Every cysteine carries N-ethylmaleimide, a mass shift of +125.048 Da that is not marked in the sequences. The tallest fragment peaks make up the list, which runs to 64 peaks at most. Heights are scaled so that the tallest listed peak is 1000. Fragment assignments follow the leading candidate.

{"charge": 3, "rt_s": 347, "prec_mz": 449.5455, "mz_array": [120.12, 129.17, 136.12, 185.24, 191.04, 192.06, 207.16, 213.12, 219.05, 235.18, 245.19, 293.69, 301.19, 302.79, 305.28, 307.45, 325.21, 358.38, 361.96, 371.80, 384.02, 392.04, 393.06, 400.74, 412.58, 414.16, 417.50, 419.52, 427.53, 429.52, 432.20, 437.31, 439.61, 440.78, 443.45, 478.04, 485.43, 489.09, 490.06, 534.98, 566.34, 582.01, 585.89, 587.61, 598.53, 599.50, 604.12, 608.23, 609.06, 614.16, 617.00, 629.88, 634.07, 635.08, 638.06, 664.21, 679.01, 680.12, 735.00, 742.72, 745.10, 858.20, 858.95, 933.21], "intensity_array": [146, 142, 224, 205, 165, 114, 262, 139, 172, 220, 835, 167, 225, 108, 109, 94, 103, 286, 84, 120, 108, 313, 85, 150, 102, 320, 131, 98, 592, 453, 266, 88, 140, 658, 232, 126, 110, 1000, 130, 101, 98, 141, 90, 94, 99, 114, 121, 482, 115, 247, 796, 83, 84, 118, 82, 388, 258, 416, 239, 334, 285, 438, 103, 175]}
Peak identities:
m/z 245.19: y5^2
m/z 302.79: y6^2
m/z 392.04: y4
m/z 393.06: y4 M+1
m/z 414.16: b3
m/z 429.52: b7^2
m/z 443.45: precursor-H2O^3
m/z 478.04: b8^2
m/z 489.09: y5
m/z 490.06: y5 M+1
m/z 604.12: y6
m/z 614.16: b5
m/z 617.00: y11^2
m/z 858.20: b7
m/z 933.21: y9
Proposed peptides: {"IYHAEEDPSSAK": 0.99}
PTMs: none
Chemical formula: C58H87N15O22
Calculated mass: 1345.6150 Da
Precursor error: -0.3 ppm
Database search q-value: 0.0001
Precursor neutral mass: 1345.615 Da

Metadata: Digest: trypsin. Fragmentation by HCD; spectra measured on Orbitrap Fusion Lumos. MS2 resolution: low (0.5 m/z tolerance).